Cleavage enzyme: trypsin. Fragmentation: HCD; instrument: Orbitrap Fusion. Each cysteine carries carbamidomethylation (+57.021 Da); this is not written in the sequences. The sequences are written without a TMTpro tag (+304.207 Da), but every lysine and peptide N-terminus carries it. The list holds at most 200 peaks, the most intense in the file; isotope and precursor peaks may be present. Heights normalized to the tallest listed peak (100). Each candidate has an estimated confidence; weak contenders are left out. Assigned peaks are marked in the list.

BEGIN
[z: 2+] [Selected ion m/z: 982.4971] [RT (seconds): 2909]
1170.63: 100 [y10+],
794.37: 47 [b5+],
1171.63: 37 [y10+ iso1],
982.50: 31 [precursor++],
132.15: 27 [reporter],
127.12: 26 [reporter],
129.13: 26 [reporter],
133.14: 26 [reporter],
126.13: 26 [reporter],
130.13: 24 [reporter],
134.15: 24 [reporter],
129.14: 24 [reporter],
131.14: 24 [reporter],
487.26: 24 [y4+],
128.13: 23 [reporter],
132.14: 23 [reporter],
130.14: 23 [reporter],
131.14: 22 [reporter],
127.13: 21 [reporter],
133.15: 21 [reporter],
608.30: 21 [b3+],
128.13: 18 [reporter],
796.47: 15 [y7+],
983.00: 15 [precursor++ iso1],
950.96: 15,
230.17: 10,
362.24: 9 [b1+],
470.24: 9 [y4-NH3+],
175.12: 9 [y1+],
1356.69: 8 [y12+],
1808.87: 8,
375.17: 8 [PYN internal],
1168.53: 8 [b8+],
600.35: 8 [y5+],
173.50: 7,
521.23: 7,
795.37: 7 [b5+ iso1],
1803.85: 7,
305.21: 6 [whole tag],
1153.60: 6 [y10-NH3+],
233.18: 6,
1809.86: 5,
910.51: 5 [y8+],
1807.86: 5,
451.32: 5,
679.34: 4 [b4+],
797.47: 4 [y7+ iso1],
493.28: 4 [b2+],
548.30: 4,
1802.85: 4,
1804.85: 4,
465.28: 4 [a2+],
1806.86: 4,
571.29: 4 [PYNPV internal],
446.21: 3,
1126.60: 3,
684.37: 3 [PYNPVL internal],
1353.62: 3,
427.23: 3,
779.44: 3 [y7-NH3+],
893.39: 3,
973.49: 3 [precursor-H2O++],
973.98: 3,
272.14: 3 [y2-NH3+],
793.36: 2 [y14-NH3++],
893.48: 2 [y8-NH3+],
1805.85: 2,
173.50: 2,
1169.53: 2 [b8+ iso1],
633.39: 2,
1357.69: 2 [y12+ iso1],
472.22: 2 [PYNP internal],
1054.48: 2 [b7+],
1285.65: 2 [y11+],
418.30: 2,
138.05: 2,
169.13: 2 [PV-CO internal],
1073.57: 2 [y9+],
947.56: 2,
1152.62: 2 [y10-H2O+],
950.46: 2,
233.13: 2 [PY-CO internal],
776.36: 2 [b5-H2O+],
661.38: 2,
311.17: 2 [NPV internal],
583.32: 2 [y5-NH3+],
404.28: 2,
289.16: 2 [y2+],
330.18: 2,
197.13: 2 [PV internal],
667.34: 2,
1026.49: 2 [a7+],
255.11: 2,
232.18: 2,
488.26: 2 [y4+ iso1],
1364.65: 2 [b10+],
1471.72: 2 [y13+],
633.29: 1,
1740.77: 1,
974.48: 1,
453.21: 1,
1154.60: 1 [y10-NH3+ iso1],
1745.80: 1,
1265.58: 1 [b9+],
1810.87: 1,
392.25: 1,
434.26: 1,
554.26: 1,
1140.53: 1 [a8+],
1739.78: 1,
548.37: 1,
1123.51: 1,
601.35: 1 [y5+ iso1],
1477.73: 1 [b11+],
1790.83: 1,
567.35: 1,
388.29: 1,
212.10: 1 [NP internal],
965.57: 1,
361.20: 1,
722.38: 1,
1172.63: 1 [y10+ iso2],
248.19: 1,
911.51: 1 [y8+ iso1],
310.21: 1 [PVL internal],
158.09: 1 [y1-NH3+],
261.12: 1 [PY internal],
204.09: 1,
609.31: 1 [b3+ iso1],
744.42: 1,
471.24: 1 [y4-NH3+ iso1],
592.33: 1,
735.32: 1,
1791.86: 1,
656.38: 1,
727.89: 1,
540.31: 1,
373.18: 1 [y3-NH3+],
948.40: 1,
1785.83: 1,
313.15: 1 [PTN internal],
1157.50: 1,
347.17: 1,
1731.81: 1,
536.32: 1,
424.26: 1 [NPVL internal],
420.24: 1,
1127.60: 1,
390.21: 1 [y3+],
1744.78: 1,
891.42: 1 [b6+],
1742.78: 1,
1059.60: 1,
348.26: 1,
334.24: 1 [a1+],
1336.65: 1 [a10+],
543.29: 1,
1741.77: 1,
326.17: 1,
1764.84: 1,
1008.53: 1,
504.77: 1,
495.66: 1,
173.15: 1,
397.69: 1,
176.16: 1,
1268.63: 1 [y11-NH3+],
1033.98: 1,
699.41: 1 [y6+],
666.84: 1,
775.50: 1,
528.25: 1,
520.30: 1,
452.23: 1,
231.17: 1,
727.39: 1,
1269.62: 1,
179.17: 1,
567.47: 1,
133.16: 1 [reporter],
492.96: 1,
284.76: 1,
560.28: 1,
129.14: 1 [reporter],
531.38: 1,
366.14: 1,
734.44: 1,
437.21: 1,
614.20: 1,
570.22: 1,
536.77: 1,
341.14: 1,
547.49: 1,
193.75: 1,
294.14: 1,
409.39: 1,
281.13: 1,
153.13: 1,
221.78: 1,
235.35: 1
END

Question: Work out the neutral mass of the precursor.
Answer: It is 1962.980 Da, since (m/z − 1.00728) × 2 gives that value.

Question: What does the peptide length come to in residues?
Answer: The peptide has 15 residues.

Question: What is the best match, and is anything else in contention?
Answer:
  GMDADPYNPVLPTNR, 99%

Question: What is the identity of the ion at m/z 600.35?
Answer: The signal at m/z 600.35 corresponds to y5+, namely the last 5 residues (LPTNR), charge 1+.

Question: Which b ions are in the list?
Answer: b1, b2, b3, b4, b5, b6, b7, b8, b9, b10 and b11.